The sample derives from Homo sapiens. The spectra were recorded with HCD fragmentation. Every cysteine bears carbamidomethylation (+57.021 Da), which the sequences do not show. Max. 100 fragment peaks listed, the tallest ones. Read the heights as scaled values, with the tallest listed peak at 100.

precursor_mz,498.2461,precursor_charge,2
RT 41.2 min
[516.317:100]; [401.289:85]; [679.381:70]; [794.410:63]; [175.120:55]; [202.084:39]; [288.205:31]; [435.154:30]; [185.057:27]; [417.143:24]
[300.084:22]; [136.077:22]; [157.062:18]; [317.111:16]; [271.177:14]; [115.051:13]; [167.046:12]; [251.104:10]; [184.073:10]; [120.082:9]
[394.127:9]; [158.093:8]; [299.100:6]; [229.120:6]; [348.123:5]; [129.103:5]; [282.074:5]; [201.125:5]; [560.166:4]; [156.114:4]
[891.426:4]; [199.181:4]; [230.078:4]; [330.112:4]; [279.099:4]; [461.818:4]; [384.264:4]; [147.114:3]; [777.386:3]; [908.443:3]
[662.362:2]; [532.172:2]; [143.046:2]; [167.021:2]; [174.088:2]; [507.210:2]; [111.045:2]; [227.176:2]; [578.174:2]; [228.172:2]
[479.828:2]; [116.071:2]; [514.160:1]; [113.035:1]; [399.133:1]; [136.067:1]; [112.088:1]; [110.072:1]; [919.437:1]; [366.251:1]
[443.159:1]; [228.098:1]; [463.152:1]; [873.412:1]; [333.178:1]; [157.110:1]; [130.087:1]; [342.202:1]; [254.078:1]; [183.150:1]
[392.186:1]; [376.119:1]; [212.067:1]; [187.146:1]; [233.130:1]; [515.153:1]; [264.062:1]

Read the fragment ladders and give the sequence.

Taking the precursor at m/z 498.2461 with its charge of 2+, we get a neutral mass of 994.478 Da.

y ladder (C-terminus first), start = water + proton (19.018):
y1 175.120: +156.102 = R
y2 288.205: +113.085 = L/I
y3 401.289: +113.084 = L/I
y4 516.317: +115.028 = D
y5 679.381: +163.064 = Y
y6 794.410: +115.029 = D
Taking the last y ion from MH+ leaves 201.07 = a gap that could be N + S

b series, read from the N-terminus, beginning at a proton (1.007):
b2 202.084: +201.077 = a gap that could be N + S
b3 317.111: +115.027 = D

Sequence with mass gaps: [gap 201.077]DYDLLR. I and L are not distinguished.

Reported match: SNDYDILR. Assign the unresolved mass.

The gap of 201.077 is SN, calculated 201.075.
The whole peptide comes to 994.472 Da, against 994.478 measured.

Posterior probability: 99%
Fragment matches: 112.09 R-NH3 immonium | 136.08 Y immonium | 157.11 y1-H2O | 158.09 y1-NH3 | 174.09 a2 | 175.12 y1 | 184.07 b2-H2O | 185.06 b2-NH3 | 199.18 IL-CO internal | 201.13 DI-CO internal | 202.08 b2 | 227.18 IL internal | 229.12 DI internal | 230.08 ND internal | 251.10 DY-CO internal | 271.18 y2-NH3 | 279.10 DY internal | 288.21 y2 | 299.10 b3-H2O | 300.08 b3-NH3 | 317.11 b3 | 342.20 DIL internal | 384.26 y3-NH3 | 392.19 YDI internal | 394.13 DYD internal | 401.29 y3 | 463.15 b4-NH3 | 507.21 DYDI internal | 516.32 y4 | 578.17 b5-NH3 | 679.38 y5 | 777.39 y6-NH3 | 794.41 y6 | 891.43 y7-NH3